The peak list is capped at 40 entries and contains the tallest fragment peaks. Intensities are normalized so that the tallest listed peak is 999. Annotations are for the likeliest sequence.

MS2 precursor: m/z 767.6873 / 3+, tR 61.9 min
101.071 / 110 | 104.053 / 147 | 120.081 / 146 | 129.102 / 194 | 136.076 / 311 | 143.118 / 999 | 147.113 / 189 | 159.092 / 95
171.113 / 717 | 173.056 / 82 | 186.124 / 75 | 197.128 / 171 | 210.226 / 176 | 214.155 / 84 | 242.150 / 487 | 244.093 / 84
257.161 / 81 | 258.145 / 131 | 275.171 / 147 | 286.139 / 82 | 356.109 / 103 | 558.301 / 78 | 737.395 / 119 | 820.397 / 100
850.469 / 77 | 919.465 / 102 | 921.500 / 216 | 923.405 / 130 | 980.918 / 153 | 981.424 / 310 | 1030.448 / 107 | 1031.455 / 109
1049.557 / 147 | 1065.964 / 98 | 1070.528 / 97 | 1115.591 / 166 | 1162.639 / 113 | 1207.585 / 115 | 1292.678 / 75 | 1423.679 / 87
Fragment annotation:
  101.071 imm Q
  120.081 imm F
  129.102 y_1-H2O
  136.076 imm Y
  143.118 a_2
  147.113 y_1
  159.092 imm W
  171.113 b_2
  173.056 internal DG
  214.155 a_3
  242.150 b_3
  257.161 y_2-H2O
  258.145 y_2-NH3
  275.171 y_2
  286.139 internal AVD
  737.395 y_5
  923.405 y_15++
  980.918 y_16++
  981.424 y_16++ isotope
  1030.448 y_17++
  1065.964 y_18++
  1070.528 y_8
  1207.585 y_9
  1423.679 y_11
Best hit: AVAVDGSDYSEHAFDWYLQK [99%]
Monoisotopic mass: 2300.0386 Da | Precursor mass error: +0.6 ppm | Cleavages seen: 10 of 19 | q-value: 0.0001 | From protein: Uncharacterized protein LOC116290039 (LOC116290039, A0A6P8H8X8) | Protein positions: 11-30 | Observed mass: 2300.040 Da

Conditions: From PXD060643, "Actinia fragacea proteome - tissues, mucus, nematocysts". Derived from Actinia fragacea. Protease used: trypsin. MS instrument: Q Exactive HF | fragmentation: HCD.